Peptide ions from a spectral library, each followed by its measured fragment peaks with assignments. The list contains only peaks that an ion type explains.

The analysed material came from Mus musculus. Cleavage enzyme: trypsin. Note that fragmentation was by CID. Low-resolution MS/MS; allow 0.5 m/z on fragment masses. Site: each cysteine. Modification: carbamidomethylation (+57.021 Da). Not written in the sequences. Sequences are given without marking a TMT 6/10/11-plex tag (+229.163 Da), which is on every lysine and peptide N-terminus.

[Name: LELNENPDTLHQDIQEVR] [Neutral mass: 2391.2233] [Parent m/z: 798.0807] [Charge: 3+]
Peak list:
• 513.14 (94) = y4-H2O or y8(2+)
• 619.89 (68) = y10(2+)
• 644.27 (50) = y5
• 699.37 (17) = b4
• 753.36 (73) = b11(2+)
• 759.26 (60) = y6
• 760.12 (28) = y6 isotope
• 783.34 (76) = y13(2+)
• 817.73 (58) = b12(2+)
• 828.31 (27) = b5
• 875.14 (75) = b13(2+)
• 887.28 (100) = y7
• 931.81 (46) = b14(2+)
• 942.27 (67) = b6
• 943.30 (35) = b6 isotope
• 960.97 (23) = y16(2+)
• 1024.46 (42) = y8
• 1051.08 (19) = b16-H2O(2+)
• 1060.06 (92) = b16(2+)
Reliability: 0.99

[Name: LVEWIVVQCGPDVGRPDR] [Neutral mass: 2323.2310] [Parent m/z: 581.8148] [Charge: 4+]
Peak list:
• 435.91 (48) = b5(2+)
• 452.72 (39) = y12(3+)
• 525.07 (16) = y4-H2O
• 564.85 (100) = y10(2+)
• 571.33 (8) = b3
• 620.27 (29) = y11-NH3(2+) or y11-H2O(2+)
• 628.92 (100) = y11(2+)
• 678.13 (61) = y12(2+)
• 678.94 (89) = b9(2+)
• 727.65 (50) = y13(2+)
• 757.18 (19) = b4
• 758.25 (7) = b4 isotope
• 870.22 (25) = b5
• 871.22 (11) = b5 isotope
Reliability: 0.99

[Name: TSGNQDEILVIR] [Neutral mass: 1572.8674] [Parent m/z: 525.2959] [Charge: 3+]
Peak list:
• 175.00 (5) = y1
• 288.17 (32) = y2
• 331.16 (2) = b1
• 359.16 (14) = b5(2+)
• 371.52 (2) = y6(2+)
• 387.13 (50) = y3
• 388.17 (8) = y3 isotope
• 416.61 (16) = b6(2+)
• 418.10 (2) = b2
• 429.27 (6) = y7(2+)
• 472.58 (10) = b7-H2O(2+) or b7-NH3(2+)
• 475.09 (3) = b3
• 481.04 (59) = b7(2+)
• 493.19 (14) = y8(2+)
• 500.19 (67) = y4
• 501.20 (17) = y4 isotope
• 519.26 (22) = parent-H2O(3+)
• 537.69 (69) = b8(2+)
• 585.38 (9) = b9-H2O(2+)
• 589.11 (5) = b4
• 594.24 (100) = b9(2+)
• 613.15 (29) = y5
• 614.12 (7) = y5 isotope
• 643.73 (67) = b10(2+)
• 700.31 (37) = b11(2+)
• 742.11 (9) = y6
• 743.05 (4) = y6 isotope
• 832.12 (4) = b6
• 857.23 (12) = y7
• 858.19 (3) = y7 isotope
• 961.25 (22) = b7
• 1074.35 (2) = b8
Reliability: 0.99